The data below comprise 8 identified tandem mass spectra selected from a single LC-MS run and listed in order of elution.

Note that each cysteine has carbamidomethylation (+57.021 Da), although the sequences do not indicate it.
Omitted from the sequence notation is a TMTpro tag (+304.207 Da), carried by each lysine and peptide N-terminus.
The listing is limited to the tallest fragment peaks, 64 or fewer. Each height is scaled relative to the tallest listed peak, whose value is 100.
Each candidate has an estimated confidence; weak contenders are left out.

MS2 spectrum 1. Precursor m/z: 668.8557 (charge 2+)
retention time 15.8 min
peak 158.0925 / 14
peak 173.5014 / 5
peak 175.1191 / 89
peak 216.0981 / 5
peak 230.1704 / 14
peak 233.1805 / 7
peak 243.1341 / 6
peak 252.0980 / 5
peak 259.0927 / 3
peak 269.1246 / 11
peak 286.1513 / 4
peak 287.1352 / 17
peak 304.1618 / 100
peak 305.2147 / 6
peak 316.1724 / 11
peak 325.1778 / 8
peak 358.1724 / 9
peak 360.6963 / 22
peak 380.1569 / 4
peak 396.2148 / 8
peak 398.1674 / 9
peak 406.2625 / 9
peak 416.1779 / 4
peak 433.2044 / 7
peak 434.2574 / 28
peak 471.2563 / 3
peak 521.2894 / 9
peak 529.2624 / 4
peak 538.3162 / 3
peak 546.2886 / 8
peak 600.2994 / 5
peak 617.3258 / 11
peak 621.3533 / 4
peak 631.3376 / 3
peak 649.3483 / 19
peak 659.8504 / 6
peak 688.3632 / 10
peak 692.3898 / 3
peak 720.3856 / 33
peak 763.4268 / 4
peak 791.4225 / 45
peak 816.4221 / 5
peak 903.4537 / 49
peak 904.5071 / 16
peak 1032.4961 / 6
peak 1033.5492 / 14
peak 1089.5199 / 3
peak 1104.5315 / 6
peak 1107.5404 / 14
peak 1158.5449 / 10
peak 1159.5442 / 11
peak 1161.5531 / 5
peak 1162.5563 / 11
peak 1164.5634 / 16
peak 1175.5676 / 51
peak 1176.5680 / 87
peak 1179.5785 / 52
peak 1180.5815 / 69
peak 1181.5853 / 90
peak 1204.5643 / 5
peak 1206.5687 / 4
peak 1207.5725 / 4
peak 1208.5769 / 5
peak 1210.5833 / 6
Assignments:
  175.1191 y1
  304.1618 y2
  433.2044 y3
  546.2886 y4
  617.3258 y5
  688.3632 y6
  816.4221 y7
  903.4537 y8
  434.2574 b1
  521.2894 b2
  649.3483 b3
  720.3856 b4
  791.4225 b5
  904.5071 b6
  1033.5492 b7
  158.0925 y1-NH3
  286.1513 y2-H2O
  287.1352 y2-NH3
  416.1779 y3-NH3
  529.2624 y4-NH3
  600.2994 y5-NH3
  631.3376 b3-H2O
  406.2625 a1
  621.3533 a3
  692.3898 a4
  763.4268 a5
  659.8504 precursor-H2O^2
  216.0981 int SQ
  243.1341 int LE
  259.0927 int EE
  358.1724 int SQAA
  305.2147 cleaved tag
Putative IDs:
1. ESQAALEER, probability 0.99
Mods: only the fixed ones
Molecular formula: C49[13C]7H94N14[15N]2O21
Theoretical neutral mass: 1335.6955 Da
Precursor error: +1.0 ppm
Intensity explained: 49%
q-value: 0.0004
Stretches of unproven order: none

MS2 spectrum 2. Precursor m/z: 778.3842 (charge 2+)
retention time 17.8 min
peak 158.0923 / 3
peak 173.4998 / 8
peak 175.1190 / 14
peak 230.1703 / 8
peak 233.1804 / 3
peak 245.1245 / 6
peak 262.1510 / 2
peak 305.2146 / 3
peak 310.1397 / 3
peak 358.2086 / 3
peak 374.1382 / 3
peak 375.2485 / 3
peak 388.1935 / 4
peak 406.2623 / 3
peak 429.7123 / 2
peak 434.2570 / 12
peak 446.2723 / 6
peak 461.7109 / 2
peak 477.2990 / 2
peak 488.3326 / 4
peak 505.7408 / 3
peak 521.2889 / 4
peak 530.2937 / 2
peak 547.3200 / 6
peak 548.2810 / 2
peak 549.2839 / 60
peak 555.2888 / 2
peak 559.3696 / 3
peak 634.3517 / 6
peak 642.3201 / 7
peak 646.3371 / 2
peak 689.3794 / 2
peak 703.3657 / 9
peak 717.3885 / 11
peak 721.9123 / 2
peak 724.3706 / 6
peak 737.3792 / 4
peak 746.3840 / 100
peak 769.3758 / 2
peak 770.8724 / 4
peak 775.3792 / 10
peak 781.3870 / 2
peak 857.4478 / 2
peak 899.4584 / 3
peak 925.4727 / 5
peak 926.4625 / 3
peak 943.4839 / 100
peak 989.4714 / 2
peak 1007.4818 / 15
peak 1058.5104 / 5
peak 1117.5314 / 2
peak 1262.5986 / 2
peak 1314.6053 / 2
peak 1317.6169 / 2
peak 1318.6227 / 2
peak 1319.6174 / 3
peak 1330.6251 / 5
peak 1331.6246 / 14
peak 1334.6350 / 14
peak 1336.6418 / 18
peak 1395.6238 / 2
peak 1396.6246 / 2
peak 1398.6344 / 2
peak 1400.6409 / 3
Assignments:
  175.1190 y1
  262.1510 y2
  446.2723 y4
  547.3200 y5
  634.3517 y6
  781.3870 y7
  1007.4818 y9
  434.2570 b1
  549.2839 b2
  646.3371 b3
  775.3792 b4
  158.0923 y1-NH3
  245.1245 y2-NH3
  358.2086 y3-NH3
  530.2937 y5-NH3
  717.3885 y7-CH4SO
  943.4839 y9-CH4SO
  989.4714 y9-H2O
  1058.5104 y10-CH4SO
  1117.5314 b8-CH4SO
  406.2623 a1
  521.2889 a2
  746.3840 precursor-CH4SO^2
  769.3758 precursor-H2O^2
  374.1382 int PEM[Oxidation]
  305.2146 cleaved tag
Putative IDs:
1. EDPEM[Oxidation]STALSR, probability 0.99
Mods: oxidation on M5
Molecular formula: C57[13C]7H107N15[15N]2O25S
Theoretical neutral mass: 1554.7520 Da
Precursor error: +1.2 ppm
Intensity explained: 70%
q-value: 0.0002
Stretches of unproven order: A8-L9

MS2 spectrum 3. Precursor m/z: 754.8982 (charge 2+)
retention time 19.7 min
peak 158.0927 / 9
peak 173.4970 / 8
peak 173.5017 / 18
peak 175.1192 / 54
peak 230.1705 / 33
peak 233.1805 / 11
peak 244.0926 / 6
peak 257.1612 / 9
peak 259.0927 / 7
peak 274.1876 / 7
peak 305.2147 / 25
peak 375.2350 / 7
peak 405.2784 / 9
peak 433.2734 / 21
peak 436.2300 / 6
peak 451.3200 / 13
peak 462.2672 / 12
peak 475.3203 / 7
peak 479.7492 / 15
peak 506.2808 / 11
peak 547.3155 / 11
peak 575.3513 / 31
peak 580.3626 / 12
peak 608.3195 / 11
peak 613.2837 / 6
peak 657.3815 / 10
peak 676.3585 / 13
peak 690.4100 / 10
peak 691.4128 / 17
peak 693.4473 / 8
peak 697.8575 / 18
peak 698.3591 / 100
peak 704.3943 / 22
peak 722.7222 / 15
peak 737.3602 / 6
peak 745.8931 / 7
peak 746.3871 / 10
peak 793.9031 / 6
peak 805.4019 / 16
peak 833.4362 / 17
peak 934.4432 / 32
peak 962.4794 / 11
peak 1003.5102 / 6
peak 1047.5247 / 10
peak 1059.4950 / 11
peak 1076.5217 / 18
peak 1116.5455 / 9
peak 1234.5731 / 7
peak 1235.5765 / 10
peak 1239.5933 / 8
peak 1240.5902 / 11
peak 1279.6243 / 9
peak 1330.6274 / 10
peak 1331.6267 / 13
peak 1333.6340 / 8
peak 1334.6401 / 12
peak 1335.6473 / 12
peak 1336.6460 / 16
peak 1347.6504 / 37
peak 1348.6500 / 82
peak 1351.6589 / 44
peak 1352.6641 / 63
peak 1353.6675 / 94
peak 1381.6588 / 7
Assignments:
  175.1192 y1
  274.1876 y2
  375.2350 y3
  462.2672 y4
  575.3513 y5
  704.3943 y6
  833.4362 y7
  962.4794 y8
  1076.5217 y9
  433.2734 b1
  547.3155 b2
  676.3585 b3
  805.4019 b4
  934.4432 b5
  1047.5247 b6
  158.0927 y1-NH3
  257.1612 y2-NH3
  1059.4950 y9-NH3
  1116.5455 b7-H2O
  405.2784 a1
  745.8931 precursor-H2O^2
  746.3871 precursor-NH3^2
  305.2147 cleaved tag
Putative IDs:
1. QNEEELSTVR, probability 0.99
Mods: only the fixed ones
Molecular formula: C56[13C]7H106N16[15N]2O24
Theoretical neutral mass: 1507.7803 Da
Precursor error: +1.0 ppm
Intensity explained: 31%
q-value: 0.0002
Stretches of unproven order: none

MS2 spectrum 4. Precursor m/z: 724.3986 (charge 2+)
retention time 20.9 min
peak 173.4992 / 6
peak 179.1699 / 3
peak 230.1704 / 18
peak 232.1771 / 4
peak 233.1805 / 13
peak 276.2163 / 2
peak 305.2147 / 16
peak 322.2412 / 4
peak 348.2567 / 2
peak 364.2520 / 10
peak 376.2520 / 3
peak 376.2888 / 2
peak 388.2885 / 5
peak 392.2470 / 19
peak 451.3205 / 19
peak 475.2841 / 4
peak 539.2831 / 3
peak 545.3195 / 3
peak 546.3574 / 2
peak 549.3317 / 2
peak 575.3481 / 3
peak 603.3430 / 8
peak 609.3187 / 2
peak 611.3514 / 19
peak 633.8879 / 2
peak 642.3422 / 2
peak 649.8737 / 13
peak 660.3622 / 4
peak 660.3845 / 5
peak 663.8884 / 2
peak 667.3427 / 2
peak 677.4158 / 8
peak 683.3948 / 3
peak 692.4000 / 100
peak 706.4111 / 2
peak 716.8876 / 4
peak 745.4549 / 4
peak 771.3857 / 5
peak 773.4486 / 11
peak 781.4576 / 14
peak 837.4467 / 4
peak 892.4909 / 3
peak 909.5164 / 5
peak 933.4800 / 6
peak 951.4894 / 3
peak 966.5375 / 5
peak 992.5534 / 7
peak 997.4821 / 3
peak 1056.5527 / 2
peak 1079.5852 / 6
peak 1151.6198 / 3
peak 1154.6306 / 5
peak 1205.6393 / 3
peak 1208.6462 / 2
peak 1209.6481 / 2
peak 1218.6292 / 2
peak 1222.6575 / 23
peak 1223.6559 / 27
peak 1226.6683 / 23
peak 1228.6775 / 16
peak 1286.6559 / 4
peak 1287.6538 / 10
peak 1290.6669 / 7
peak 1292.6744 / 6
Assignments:
  451.3205 y1
  677.4158 y3
  1056.5527 y6
  392.2470 b1
  642.3422 b3
  771.3857 b4
  997.4821 b6
  660.3845 y3-NH3
  364.2520 a1
  305.2147 cleaved tag
Putative IDs:
1. SYSEPEK, probability 0.90
Mods: only the fixed ones
Molecular formula: C52[13C]14H104N10[15N]4O21
Theoretical neutral mass: 1446.7852 Da
Precursor error: -1.7 ppm
Intensity explained: 17%
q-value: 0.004
Stretches of unproven order: Y2-S3, P5-E6

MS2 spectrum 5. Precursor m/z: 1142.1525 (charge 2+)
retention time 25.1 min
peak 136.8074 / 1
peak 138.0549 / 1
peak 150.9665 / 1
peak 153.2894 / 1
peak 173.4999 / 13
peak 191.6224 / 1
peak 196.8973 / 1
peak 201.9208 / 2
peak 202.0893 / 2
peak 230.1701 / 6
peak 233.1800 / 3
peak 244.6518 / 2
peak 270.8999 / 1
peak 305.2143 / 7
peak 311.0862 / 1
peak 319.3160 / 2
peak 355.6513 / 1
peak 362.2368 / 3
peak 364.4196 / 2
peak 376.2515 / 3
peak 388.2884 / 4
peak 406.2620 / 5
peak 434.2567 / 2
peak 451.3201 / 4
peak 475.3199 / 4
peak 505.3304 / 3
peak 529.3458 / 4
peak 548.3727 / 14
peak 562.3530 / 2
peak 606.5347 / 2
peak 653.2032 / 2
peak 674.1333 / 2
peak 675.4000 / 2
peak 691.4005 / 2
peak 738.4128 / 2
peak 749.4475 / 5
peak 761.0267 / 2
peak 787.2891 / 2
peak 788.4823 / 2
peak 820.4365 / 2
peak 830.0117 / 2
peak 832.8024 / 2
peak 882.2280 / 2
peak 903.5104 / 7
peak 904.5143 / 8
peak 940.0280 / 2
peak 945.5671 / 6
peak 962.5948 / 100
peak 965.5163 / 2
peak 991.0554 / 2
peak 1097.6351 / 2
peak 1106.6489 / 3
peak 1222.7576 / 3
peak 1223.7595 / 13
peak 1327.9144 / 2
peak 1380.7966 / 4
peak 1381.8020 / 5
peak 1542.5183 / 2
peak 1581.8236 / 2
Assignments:
  451.3201 y1
  548.3727 y2
  903.5104 y5
  406.2620 b1
  505.3304 b2
  562.3530 b3
  691.4005 b4
  820.4365 b5
  1380.7966 b7
  305.2143 cleaved tag
  904.5143 y5 13C
  1381.8020 b7 13C
Putative IDs:
1. TVGEEQKPEEPK, probability 0.99
Mods: only the fixed ones
Molecular formula: C82[13C]21H170N18[15N]6O32
Theoretical neutral mass: 2282.2940 Da
Precursor error: -1.5 ppm
Intensity explained: 22%
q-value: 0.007
Stretches of unproven order: Q6-K7, P8-E10

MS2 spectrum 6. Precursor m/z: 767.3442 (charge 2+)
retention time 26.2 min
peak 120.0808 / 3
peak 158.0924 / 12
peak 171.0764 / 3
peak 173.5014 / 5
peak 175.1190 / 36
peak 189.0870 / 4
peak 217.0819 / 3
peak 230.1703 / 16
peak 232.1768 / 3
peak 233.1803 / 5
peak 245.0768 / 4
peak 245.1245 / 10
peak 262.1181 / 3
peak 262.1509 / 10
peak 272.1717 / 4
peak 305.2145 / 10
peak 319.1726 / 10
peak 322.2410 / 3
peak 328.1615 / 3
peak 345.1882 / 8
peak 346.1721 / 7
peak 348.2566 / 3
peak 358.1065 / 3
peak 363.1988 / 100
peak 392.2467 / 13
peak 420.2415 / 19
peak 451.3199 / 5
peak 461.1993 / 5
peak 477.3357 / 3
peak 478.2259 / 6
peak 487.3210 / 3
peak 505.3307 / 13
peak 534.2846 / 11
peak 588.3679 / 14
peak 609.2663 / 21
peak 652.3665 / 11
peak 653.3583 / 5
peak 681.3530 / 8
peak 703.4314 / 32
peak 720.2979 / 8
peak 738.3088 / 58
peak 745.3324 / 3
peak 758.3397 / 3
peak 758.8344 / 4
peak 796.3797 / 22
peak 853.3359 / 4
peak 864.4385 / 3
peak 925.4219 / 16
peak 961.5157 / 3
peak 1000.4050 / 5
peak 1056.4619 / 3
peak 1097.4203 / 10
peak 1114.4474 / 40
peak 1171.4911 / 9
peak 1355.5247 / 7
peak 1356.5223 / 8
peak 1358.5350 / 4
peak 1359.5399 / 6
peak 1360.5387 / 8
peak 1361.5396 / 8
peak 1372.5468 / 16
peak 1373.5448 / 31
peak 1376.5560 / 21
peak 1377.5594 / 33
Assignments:
  175.1190 y1
  262.1509 y2
  363.1988 y3
  478.2259 y4
  609.2663 y5
  738.3088 y6
  853.3359 y7
  1000.4050 y8
  1114.4474 y9
  420.2415 b1
  534.2846 b2
  681.3530 b3
  796.3797 b4
  925.4219 b5
  1056.4619 b6
  1171.4911 b7
  158.0924 y1-NH3
  245.1245 y2-NH3
  345.1882 y3-H2O
  346.1721 y3-NH3
  461.1993 y4-NH3
  720.2979 y6-H2O
  1097.4203 y9-NH3
  392.2467 a1
  653.3583 a3
  758.3397 precursor-H2O^2
  758.8344 precursor-NH3^2
  171.0764 int TS-H2O
  189.0870 int TS
  217.0819 int DT
  245.0768 int DE
  262.1181 int NF
  120.0808 imm(F)
  305.2145 cleaved tag
Putative IDs:
1. DNFDEMDTSR, probability 0.99
Mods: only the fixed ones
Molecular formula: C56[13C]7H97N15[15N]2O25S
Theoretical neutral mass: 1532.6738 Da
Precursor error: +0.0 ppm
Intensity explained: 63%
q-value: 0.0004
Stretches of unproven order: none

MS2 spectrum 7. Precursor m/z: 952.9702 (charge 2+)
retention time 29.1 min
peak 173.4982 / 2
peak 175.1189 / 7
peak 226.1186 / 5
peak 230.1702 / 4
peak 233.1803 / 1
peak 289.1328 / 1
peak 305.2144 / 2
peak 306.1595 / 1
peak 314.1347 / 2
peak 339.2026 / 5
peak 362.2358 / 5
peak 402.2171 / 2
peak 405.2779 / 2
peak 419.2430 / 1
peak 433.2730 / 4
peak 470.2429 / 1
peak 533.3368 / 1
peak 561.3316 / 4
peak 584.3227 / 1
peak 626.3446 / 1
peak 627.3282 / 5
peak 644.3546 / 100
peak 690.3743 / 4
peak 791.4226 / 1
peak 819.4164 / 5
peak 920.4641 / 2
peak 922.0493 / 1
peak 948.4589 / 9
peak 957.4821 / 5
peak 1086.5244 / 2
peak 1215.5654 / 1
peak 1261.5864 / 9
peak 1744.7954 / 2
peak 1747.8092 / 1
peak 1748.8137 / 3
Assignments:
  175.1189 y1
  306.1595 y2
  419.2430 y3
  644.3546 y5
  957.4821 y8
  1086.5244 y9
  1215.5654 y10
  362.2358 b1
  433.2730 b2
  561.3316 b3
  690.3743 b4
  819.4164 b5
  948.4589 b6
  1261.5864 b9
  289.1328 y2-NH3
  402.2171 y3-NH3
  627.3282 y5-NH3
  470.2429 y8-H2O^2
  405.2779 a2
  533.3368 a3
  791.4226 a5
  920.4641 a6
  226.1186 int PQ
  314.1347 int PTD
  339.2026 int PQL
  305.2144 cleaved tag
Putative IDs:
1. GAQEEEPTDPQLMR, probability 0.99
Mods: only the fixed ones
Molecular formula: C73[13C]7H130N20[15N]2O29S
Theoretical neutral mass: 1903.9270 Da
Precursor error: -0.6 ppm
Intensity explained: 92%
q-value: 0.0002
Stretches of unproven order: P7-D9, P10-Q11

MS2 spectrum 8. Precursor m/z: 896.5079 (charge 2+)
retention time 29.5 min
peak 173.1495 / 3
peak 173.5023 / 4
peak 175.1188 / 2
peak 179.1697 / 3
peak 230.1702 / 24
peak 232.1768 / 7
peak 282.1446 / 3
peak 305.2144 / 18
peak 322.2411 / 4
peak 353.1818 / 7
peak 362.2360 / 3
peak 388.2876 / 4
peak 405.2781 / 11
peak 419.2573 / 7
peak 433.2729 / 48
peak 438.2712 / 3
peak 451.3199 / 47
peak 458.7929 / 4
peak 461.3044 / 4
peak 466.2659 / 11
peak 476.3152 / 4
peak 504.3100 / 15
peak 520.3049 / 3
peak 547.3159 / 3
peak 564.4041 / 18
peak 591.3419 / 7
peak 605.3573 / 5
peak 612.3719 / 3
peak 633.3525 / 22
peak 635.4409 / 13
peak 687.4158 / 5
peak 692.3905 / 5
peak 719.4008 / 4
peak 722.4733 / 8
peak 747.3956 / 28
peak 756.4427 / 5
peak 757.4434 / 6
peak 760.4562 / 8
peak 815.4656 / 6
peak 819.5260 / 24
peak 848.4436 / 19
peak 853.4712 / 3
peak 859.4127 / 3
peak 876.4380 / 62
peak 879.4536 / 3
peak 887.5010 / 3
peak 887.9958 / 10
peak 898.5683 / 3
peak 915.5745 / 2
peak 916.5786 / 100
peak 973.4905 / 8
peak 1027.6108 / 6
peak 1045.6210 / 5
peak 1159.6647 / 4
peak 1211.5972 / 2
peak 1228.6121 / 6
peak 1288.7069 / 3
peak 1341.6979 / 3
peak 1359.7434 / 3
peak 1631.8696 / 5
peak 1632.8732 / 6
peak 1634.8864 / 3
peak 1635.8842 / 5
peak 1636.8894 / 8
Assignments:
  451.3199 y1
  564.4041 y2
  635.4409 y3
  722.4733 y4
  819.5260 y5
  916.5786 y6
  458.7929 y6^2
  1045.6210 y7
  1159.6647 y8
  1288.7069 y9
  1359.7434 y10
  433.2729 b1
  504.3100 b2
  633.3525 b3
  747.3956 b4
  876.4380 b5
  973.4905 b6
  1228.6121 b9
  1341.6979 b10
  898.5683 y6-H2O
  1027.6108 y7-H2O
  859.4127 b5-NH3
  1211.5972 b9-NH3
  405.2781 a1
  476.3152 a2
  605.3573 a3
  719.4008 a4
  848.4436 a5
  887.5010 precursor-H2O^2
  887.9958 precursor-NH3^2
  282.1446 int PPS
  353.1818 int PPSA
  466.2659 int PPSAL
  305.2144 cleaved tag
Putative IDs:
1. QAENEPPSALK, probability 0.99
Mods: only the fixed ones
Molecular formula: C66[13C]14H132N16[15N]4O25
Theoretical neutral mass: 1791.0024 Da
Precursor error: -0.6 ppm
Intensity explained: 77%
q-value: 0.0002
Stretches of unproven order: none

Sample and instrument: Taxon: Rattus norvegicus. Experimental condition: material: whole brain. Peptides were produced with trypsin as the protease. Data were collected with HCD fragmentation on Orbitrap Fusion.